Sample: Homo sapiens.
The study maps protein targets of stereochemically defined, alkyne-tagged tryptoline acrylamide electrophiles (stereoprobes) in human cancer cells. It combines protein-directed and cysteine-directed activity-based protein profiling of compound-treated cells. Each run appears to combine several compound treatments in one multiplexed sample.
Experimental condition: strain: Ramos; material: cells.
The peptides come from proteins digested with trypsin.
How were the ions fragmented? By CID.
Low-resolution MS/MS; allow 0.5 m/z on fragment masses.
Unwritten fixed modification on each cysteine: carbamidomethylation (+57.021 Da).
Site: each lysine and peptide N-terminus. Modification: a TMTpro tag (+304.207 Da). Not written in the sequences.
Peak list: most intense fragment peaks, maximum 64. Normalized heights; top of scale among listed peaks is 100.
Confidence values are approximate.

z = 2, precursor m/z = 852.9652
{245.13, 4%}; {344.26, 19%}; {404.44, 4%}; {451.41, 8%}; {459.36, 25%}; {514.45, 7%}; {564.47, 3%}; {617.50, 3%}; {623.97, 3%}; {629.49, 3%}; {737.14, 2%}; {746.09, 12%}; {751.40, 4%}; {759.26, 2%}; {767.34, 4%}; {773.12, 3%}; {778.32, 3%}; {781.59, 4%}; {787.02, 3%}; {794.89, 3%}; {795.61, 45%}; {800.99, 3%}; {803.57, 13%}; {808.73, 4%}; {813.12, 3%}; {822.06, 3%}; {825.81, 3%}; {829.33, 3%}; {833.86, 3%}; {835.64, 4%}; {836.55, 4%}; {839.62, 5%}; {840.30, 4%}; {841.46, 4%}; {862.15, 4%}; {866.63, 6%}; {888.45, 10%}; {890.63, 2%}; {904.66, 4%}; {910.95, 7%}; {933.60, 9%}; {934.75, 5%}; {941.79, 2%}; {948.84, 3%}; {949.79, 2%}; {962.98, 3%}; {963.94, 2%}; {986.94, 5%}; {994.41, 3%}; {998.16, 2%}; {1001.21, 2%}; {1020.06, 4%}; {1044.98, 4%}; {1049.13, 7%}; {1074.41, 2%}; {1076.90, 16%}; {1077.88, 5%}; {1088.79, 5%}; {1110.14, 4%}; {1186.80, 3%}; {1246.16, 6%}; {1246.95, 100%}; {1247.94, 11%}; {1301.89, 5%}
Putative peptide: VSPYDPIGLPM[Oxidation]VP - 99%
Modifications: oxidation on M11
Chemical formula: C73[13C]7H126N14[15N]2O22S
Calculated monoisotopic mass: 1703.9129 Da
Precursor error: +1.7 ppm
Bonds covered: 4 of 12
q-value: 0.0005
Species: Homo sapiens
Fragment matches:
mz,ion
459.36,y(4)
629.49,y(6)
839.62,y(8)
1301.89,y(12)
404.44,b(1)
866.63,b(5)
1076.90,b(7)
1246.95,b(9)
344.26,y(3)-H2O
1077.88,b(7) 13C
1247.94,b(9) 13C